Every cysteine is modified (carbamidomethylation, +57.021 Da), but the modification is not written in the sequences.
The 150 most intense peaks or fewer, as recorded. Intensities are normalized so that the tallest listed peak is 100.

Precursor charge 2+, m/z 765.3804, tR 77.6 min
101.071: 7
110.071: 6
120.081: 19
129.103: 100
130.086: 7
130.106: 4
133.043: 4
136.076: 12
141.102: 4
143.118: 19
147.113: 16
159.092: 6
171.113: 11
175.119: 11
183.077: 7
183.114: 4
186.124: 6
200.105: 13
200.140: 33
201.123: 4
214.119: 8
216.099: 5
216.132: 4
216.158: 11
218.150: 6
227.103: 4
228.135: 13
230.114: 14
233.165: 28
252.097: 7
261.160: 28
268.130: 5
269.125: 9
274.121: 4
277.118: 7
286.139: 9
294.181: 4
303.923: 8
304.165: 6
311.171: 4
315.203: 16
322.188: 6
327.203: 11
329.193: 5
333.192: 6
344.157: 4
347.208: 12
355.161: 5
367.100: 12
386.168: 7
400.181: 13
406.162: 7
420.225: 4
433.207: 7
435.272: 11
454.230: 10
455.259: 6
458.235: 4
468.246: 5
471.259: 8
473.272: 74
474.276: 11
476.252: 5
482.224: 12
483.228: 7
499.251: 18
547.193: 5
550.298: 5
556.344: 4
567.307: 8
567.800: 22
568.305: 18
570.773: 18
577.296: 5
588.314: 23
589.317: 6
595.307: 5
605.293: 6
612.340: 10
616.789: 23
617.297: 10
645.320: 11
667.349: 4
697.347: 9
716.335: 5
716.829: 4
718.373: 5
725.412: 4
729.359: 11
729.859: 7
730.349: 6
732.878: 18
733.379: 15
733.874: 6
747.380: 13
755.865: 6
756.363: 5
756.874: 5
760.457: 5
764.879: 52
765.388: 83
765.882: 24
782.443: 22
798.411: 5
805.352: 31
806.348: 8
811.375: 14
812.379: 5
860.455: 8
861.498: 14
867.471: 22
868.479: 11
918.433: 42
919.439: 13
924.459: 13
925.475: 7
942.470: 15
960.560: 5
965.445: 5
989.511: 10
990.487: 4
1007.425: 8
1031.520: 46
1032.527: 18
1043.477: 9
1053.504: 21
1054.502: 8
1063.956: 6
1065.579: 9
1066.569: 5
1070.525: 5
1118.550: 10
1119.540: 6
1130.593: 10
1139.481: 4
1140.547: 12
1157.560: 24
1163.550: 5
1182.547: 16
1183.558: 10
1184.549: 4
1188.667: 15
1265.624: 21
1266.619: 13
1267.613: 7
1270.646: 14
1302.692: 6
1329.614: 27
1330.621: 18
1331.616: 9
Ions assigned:
m/z 147.11: y1
m/z 218.15: y2
m/z 473.27: y5
m/z 645.32: y7
m/z 805.35: y8
m/z 918.43: y9
m/z 1031.52: y10
m/z 1130.59: y11
m/z 286.14: b3
m/z 400.18: b4
m/z 499.25: b5
m/z 612.34: b6
m/z 942.47: b9
m/z 129.10: y1-H2O
m/z 130.09: y1-NH3
m/z 200.14: y2-H2O
m/z 201.12: y2-NH3
m/z 455.26: y5-H2O
m/z 268.13: b3-H2O
m/z 482.22: b5-NH3
m/z 595.31: b6-NH3
m/z 924.46: b9-H2O
m/z 471.26: a5
m/z 765.39: precursor++
m/z 230.11: int(GTA)
m/z 327.20: int(INV)
m/z 133.04: Imm-C(cam)
m/z 130.11: y1-H2O iso1
m/z 474.28: y5 iso1
m/z 483.23: b5-NH3 iso1
m/z 765.88: precursor++ iso1
m/z 919.44: y9 iso1
m/z 1032.53: y10 iso1
Best match: GDINVLLCGDPGTAK
Estimated confidence: fairly high
Mods: only the fixed ones
Molecular formula: C64H108N18O23S
Calculated monoisotopic mass: 1528.7555 Da
Bond coverage: 10 of 14
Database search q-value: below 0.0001
Order not fixed by the main ion series: G1-I3, P11-T13

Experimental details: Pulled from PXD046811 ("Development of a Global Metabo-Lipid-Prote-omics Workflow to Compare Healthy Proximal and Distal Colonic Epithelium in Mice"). Source organism: Mus musculus. Sample conditions: genotype: wild type; health: healthy. The protease here was trypsin. Data were collected with HCD fragmentation on Q Exactive HF-X.